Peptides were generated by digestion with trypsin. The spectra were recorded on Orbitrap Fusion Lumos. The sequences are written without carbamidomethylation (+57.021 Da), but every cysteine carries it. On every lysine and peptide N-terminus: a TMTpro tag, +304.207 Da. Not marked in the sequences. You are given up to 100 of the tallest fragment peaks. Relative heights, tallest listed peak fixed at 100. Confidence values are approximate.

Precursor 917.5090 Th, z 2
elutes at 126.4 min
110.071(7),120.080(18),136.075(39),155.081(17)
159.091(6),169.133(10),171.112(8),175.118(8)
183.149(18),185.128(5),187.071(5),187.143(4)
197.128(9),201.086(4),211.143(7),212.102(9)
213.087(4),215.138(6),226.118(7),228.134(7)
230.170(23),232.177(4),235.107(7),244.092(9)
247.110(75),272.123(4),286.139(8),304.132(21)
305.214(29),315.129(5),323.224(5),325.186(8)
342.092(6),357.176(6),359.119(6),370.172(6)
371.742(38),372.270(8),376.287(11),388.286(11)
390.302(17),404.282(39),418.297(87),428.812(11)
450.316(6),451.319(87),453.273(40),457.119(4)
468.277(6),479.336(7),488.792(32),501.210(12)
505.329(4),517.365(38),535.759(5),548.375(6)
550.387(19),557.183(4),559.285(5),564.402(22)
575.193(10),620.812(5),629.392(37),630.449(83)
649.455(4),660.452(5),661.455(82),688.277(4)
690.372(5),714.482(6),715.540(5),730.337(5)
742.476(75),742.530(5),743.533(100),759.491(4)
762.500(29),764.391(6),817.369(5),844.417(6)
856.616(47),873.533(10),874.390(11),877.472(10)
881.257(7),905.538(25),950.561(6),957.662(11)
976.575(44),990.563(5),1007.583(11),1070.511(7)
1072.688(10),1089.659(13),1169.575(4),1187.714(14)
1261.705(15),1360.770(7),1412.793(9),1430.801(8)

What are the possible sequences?
IPNIYAIGDVVAGPM (0.99)

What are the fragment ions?
* 247.110 = y2
* 304.132 = y3
* 418.297 = b1
* 629.392 = b3
* 742.476 = b4
* 905.538 = b5
* 976.575 = b6
* 1089.659 = b7
* 1261.705 = b9
* 1360.770 = b10
* 390.302 = a1
* 714.482 = a4
* 226.118 = int AGP
* 228.134 = int VAG
* 272.123 = int GDV
* 286.139 = int IGD
* 325.186 = int PNI
* 357.176 = int AIGD
* 559.285 = int PNIYA
* 136.075 = imm(Y)
* 305.214 = cleaved tag

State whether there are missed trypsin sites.
No missed cleavages.

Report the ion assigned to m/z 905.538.
m/z 905.538: b5, the first 5 residues (IPNIY), charge 1+.

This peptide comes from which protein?
Dihydrolipoyl dehydrogenase, mitochondrial (Dld, O08749), residues 347 to 361.

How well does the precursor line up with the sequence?
The error is +0.2 ppm relative to the theoretical m/z of 917.5088.